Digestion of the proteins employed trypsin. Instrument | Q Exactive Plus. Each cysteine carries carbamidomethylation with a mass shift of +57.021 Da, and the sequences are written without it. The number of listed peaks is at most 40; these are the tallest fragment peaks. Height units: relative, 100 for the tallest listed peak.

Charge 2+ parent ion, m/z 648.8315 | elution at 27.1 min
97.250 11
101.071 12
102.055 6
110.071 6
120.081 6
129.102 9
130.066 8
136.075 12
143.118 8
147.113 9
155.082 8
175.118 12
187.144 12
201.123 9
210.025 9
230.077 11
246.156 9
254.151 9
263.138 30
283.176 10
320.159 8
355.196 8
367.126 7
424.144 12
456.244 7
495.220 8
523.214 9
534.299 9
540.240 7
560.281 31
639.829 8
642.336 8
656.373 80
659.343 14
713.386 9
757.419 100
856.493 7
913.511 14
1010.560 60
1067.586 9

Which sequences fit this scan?
DNGPGVTPEALAR (confidence 0.99)

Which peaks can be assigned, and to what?
102.06 → immonium E
155.08 → internal-GP
175.12 → y1
201.12 → internal-VT
230.08 → b2
246.16 → y2
254.15 → internal-PGV
355.20 → internal-PGVT
367.13 → b4-NH3
424.14 → b5-NH3
523.21 → b6-NH3
534.30 → y11^2
540.24 → b6
639.83 → precursor-H2O^2
656.37 → y6
757.42 → y7
856.49 → y8
913.51 → y9
1010.56 → y10
1067.59 → y11

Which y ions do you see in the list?
y1, y2, y6, y7, y8, y9, y10 and y11.

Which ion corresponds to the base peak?
m/z 757.419 is assigned as y7, that is, the last 7 residues (TPEALAR), charge 1+.